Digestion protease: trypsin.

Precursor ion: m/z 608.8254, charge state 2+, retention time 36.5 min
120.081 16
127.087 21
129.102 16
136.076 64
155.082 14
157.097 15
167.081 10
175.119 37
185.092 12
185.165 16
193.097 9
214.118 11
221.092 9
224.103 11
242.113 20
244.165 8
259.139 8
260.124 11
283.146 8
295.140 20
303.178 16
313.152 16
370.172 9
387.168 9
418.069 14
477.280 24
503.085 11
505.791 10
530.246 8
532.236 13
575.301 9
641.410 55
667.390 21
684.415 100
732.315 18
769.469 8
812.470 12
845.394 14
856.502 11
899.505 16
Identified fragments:
y6: 684.415
imm Y: 136.076
y1: 175.119
y6-NH3: 667.390
GP-CO internal: 127.087
GPS internal: 242.113
PSQ-H2O internal: 295.140
y8: 899.505
PSQ internal: 313.152
y3: 303.178
PS-CO internal: 157.097
GP internal: 155.082
y7: 812.470
PS internal: 185.092
GPS-H2O internal: 224.103
PS-H2O internal: 167.081
b2: 221.092
a2: 193.097
b4-H2O: 387.168
GPSQ internal: 370.172
Peptide call: YGPSQPLK[+43.0058]GAR
Match probability: 65%
Could also be: [+43.0058]-YGPSQPLKGAR (confidence 20%)
Protein: Adenosylhomocysteinase (PTSG_01184, F2U121)
Position in protein: 39-49
Taxon: Salpingoeca rosetta
Precursor neutral mass: 1215.636 Da